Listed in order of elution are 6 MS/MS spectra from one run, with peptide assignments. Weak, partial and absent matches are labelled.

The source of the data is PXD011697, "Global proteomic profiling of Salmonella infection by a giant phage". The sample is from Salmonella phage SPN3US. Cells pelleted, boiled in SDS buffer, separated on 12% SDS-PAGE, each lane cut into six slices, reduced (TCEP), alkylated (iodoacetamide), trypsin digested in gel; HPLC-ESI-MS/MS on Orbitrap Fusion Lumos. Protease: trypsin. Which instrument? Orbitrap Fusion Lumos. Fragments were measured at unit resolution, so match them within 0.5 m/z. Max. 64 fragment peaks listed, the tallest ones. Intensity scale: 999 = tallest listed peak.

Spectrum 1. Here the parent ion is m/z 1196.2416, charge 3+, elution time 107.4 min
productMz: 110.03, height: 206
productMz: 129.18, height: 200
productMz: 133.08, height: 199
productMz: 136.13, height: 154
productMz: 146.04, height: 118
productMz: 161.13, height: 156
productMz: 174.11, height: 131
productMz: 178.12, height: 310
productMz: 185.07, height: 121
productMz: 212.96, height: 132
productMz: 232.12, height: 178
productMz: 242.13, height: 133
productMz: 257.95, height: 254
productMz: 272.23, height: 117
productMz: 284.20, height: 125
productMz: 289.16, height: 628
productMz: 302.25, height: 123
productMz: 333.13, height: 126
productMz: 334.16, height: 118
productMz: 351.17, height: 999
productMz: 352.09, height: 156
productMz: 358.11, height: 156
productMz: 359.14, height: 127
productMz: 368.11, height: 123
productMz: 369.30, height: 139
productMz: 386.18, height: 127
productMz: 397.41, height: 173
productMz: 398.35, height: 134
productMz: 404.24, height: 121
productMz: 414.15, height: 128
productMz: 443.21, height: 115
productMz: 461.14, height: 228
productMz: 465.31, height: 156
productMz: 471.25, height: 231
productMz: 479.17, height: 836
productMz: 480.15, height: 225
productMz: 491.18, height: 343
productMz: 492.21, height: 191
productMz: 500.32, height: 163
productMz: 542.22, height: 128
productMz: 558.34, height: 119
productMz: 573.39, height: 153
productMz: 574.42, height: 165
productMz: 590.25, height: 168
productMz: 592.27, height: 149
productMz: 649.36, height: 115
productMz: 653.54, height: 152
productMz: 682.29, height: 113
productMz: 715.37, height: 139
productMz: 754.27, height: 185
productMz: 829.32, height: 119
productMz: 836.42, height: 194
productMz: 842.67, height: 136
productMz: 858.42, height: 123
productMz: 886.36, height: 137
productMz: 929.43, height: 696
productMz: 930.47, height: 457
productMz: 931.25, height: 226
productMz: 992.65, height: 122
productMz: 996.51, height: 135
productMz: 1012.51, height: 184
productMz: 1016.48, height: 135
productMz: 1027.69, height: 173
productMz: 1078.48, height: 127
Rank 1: C[+57.0215]W[+3.9949]QLGDANPILFIHDVGAGGLSNAM[+15.9949]PELVSDGGR
Match confidence: 0.40
Close rivals: anything else - 0.60
Peak assignments: {"110.03": "imm(H)", "133.08": "a1+", "232.12": "y2+", "289.16": "y3+", "333.13": "b2-H2O+", "351.17": "b2+", "352.09": "b2+ isotope", "386.18": "y4-H2O+", "404.24": "y4+", "461.14": "b3-H2O+", "465.31": "y9++", "479.17": "b3+", "480.15": "b3+ isotope", "491.18": "y5+", "574.42": "y11++", "590.25": "y6+", "592.27": "b4+", "649.36": "b5+", "929.43": "y9+", "930.47": "y9+ isotope"}

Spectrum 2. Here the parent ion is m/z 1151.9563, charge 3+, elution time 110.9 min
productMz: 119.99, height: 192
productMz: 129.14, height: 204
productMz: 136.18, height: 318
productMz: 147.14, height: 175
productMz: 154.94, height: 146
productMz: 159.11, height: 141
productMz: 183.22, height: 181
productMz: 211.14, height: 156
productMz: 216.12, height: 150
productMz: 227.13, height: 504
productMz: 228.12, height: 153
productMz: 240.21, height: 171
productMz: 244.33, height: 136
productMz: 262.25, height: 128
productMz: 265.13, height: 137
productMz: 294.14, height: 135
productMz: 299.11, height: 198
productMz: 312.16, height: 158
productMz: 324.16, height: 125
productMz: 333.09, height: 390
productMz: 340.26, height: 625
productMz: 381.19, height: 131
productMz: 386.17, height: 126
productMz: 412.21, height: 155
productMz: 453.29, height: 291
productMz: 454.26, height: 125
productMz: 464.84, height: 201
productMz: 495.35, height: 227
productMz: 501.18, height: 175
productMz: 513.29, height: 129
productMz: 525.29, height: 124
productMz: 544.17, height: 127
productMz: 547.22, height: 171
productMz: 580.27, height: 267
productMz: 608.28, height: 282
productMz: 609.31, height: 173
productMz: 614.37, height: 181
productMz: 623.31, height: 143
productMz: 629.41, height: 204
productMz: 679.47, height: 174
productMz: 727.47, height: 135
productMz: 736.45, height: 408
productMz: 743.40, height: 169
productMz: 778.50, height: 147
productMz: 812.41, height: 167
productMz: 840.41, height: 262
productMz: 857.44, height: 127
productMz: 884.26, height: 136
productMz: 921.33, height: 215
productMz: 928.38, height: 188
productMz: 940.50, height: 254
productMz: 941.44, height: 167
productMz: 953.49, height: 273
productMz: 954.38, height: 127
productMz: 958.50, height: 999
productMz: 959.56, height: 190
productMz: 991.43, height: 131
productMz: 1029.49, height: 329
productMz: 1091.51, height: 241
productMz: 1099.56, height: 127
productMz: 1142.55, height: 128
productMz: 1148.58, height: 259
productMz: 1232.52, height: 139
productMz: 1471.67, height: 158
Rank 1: KASQNTLNAYGPLLPELLGGSADLAPSNLTIWK as its M+1 isotope
Match confidence: 0.50
Close rivals: KASQNTLNAYGPILPELLGGSADLAPSNLTIWK as its M+1 isotope - 0.50
Leucine and isoleucine cannot be told apart here.
Peak assignments for the first candidate: {"129.14": "y1-H2O+", "136.18": "imm(Y)", "147.14": "y1+", "159.11": "imm(W)", "265.13": "b5++", "333.09": "y2+", "464.84": "b9++", "501.18": "a5+", "547.22": "y4+", "623.31": "b12++", "629.41": "y11++", "736.45": "b14++", "743.40": "b7+", "840.41": "b8-NH3+ or b16-H2O++", "857.44": "b8+", "928.38": "b9+", "940.50": "y8-H2O+", "953.49": "b18-H2O++", "958.50": "y8+", "959.56": "y8+ isotope", "991.43": "y19++ or b19++", "1029.49": "y9+", "1091.51": "b10+", "1142.55": "y10+", "1148.58": "b11+", "1471.67": "b14+"}

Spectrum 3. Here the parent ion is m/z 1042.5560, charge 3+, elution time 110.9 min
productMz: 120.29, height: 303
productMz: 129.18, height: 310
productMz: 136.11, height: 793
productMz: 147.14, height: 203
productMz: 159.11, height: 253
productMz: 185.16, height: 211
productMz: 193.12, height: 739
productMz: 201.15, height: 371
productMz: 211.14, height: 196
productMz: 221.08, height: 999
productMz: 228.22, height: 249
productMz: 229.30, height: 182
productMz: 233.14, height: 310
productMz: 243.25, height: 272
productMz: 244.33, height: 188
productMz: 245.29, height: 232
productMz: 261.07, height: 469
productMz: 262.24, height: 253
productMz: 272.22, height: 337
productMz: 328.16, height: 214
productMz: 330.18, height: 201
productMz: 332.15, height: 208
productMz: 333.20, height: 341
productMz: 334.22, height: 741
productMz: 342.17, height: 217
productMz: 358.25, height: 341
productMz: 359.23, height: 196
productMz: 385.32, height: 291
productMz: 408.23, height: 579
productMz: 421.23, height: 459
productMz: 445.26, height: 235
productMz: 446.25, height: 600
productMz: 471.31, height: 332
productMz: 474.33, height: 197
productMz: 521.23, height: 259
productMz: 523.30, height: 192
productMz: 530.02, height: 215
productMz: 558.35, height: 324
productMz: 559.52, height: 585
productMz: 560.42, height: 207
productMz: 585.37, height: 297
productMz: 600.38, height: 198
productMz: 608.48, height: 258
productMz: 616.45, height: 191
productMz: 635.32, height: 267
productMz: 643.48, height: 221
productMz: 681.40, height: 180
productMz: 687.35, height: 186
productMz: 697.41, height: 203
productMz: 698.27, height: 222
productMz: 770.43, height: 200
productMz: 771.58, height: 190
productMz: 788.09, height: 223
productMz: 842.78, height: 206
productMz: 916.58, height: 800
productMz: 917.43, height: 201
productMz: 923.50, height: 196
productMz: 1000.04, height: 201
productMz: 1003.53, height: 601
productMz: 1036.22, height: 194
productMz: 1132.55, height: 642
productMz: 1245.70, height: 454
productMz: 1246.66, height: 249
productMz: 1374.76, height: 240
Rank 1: GYLSPYFINKPE[+14.0157]TGAVELESPFILLADK
Match confidence: 0.65
Close rivals: GYLSPYFINKPETGAVE[+14.0157]LESPFILLADK - 0.10; GYLSPYFINK[+14.0157]PETGAVELESPFILLADK - 0.10; anything else - 0.15
The fragments leave the site open.
Peak assignments for the first candidate: {"129.18": "y1-H2O+", "136.11": "imm(Y)", "147.14": "y1+", "193.12": "a2+", "211.14": "b4++", "221.08": "b2+", "333.20": "y3+", "334.22": "b3+", "421.23": "b4+", "446.25": "y4+", "559.52": "y5+", "560.42": "y5+ isotope", "681.40": "b6+", "916.58": "y8+", "917.43": "y8+ isotope", "923.50": "y17++ or b8-H2O+", "1003.53": "y9+", "1036.22": "y19++", "1132.55": "y10+", "1245.70": "y11+", "1246.66": "y11+ isotope", "1374.76": "y12+"}

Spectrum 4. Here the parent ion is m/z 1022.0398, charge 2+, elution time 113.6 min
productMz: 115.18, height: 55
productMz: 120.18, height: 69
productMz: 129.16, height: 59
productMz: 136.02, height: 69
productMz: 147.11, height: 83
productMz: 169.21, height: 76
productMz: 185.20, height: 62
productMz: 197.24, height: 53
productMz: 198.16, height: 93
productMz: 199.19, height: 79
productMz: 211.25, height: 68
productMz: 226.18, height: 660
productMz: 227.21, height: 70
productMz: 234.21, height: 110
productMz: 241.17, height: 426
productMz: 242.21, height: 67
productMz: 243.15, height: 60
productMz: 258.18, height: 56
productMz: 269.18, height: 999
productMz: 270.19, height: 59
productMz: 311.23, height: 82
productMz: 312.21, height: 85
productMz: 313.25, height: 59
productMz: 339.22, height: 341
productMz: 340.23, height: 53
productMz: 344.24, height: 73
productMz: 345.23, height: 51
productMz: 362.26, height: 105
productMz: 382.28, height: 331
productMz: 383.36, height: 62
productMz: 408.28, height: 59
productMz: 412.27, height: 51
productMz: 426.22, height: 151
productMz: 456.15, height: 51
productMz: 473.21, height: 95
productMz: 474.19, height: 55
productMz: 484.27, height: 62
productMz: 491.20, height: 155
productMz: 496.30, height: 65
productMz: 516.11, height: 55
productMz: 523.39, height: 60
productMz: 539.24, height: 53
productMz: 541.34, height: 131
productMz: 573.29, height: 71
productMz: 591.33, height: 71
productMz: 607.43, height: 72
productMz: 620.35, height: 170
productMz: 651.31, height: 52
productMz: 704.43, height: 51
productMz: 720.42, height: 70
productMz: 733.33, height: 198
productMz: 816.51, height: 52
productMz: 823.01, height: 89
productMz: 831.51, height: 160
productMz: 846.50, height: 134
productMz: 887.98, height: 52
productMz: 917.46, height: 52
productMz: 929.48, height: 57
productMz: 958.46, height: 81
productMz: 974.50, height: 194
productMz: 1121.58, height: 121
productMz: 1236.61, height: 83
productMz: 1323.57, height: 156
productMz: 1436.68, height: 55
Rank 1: [+26.0157]-LELPQLSDFGALLEEQSK
Match confidence: 0.85
Close rivals: anything else - 0.15
Explained intensity: 54%; Bonds covered: 15 of 17
Peak assignments: {"120.18": "imm(F)", "129.16": "y1-H2O+", "147.11": "y1+", "234.21": "y2+", "241.17": "a2+", "269.18": "b2+", "344.24": "y3-H2O+", "362.26": "y3+", "382.28": "b3+", "383.36": "b3+ isotope", "473.21": "y4-H2O+", "491.20": "y4+", "607.43": "b5+", "620.35": "y5+", "720.42": "b6+", "733.33": "y6+", "831.51": "y15++", "846.50": "y7+", "887.98": "y16++", "917.46": "y8+", "974.50": "y9+", "1121.58": "y10+", "1236.61": "y11+", "1323.57": "y12+", "1436.68": "y13+"}

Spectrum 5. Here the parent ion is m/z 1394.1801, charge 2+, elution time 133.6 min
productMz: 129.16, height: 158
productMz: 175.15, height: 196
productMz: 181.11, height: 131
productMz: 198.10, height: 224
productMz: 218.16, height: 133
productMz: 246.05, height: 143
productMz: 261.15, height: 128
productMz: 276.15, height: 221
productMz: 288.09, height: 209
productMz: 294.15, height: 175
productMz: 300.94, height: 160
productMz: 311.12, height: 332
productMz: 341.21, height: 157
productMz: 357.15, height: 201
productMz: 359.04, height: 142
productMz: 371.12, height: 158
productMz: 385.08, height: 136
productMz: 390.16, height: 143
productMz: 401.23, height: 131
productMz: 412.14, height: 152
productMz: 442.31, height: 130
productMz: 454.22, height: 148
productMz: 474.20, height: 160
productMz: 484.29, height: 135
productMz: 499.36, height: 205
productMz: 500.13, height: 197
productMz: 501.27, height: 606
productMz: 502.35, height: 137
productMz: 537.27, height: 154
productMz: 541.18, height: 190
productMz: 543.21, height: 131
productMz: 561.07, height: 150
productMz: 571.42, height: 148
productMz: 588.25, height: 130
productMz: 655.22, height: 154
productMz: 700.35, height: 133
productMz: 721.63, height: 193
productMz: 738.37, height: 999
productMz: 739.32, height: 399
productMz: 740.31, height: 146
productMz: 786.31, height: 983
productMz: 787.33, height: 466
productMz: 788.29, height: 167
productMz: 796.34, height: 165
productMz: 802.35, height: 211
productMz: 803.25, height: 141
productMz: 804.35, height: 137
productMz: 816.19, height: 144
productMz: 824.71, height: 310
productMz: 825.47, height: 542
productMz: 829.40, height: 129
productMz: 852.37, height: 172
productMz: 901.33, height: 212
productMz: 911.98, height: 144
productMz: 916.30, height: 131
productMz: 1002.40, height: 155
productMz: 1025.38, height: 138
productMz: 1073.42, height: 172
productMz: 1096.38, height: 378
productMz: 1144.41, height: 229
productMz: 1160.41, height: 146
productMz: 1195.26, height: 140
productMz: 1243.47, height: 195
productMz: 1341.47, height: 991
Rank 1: [+42.0106]-NMITGAAQM[+15.9949]DGAILVVAATDGPMPQTR
Match confidence: 0.30
Close rivals: anything else - 0.70
Peak assignments: {"129.16": "a1+", "175.15": "y1+", "276.15": "y2+", "288.09": "b2+", "401.23": "b3+", "474.20": "a4+", "484.29": "b4-H2O+ or y4-NH3+", "501.27": "y4+", "541.18": "b5-H2O+", "786.31": "y7+", "787.33": "y7+ isotope", "829.40": "b8+", "901.33": "y8+", "1002.40": "y9+", "1073.42": "y10+ or b10-H2O+", "1144.41": "y11+", "1243.47": "y12+"}

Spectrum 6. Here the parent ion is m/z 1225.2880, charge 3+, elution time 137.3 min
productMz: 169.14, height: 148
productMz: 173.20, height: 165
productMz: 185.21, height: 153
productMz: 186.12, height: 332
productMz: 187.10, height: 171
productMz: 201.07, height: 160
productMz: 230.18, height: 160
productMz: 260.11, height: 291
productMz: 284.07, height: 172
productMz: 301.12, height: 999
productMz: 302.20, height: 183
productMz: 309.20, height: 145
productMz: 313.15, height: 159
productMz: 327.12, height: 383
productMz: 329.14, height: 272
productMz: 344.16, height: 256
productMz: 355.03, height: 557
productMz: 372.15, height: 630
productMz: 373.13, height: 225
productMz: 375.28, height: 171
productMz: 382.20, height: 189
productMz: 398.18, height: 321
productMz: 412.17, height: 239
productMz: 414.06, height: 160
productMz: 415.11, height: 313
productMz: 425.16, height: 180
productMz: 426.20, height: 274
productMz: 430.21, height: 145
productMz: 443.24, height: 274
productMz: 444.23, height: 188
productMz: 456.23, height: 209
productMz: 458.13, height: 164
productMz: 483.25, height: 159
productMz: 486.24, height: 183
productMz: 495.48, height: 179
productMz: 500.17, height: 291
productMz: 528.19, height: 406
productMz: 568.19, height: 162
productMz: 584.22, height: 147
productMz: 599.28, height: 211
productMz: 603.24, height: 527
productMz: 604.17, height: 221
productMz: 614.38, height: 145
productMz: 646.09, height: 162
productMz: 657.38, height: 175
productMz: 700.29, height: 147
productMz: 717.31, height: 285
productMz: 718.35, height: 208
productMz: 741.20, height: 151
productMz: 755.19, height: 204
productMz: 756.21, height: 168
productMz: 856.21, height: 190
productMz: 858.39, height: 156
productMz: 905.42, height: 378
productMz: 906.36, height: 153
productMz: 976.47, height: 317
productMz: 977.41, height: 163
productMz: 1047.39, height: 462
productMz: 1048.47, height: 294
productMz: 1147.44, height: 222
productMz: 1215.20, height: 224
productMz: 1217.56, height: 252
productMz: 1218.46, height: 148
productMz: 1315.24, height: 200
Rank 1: ANDAAGDGTTTATVLAQSIITEGLK[+57.0215]AVAAGMNPMDLK
Match confidence: 0.30
Close rivals: anything else - 0.70
Peak assignments: {"186.12": "b2+", "260.11": "y2+", "284.07": "b3-NH3+", "301.12": "b3+", "344.16": "a4+", "372.15": "b4+", "373.13": "b4+ isotope", "375.28": "y3+", "415.11": "a5+", "425.16": "b5-H2O+", "443.24": "b5+", "500.17": "b6+", "603.24": "y5+", "604.17": "y5+ isotope", "717.31": "y6+", "755.19": "b9-H2O+", "856.21": "b10-H2O+", "905.42": "y8+", "906.36": "y8+ isotope", "976.47": "y9+", "977.41": "y9+ isotope", "1047.39": "y10+", "1048.47": "y10+ isotope", "1147.44": "b13+", "1217.56": "y12+", "1218.46": "y12+ isotope"}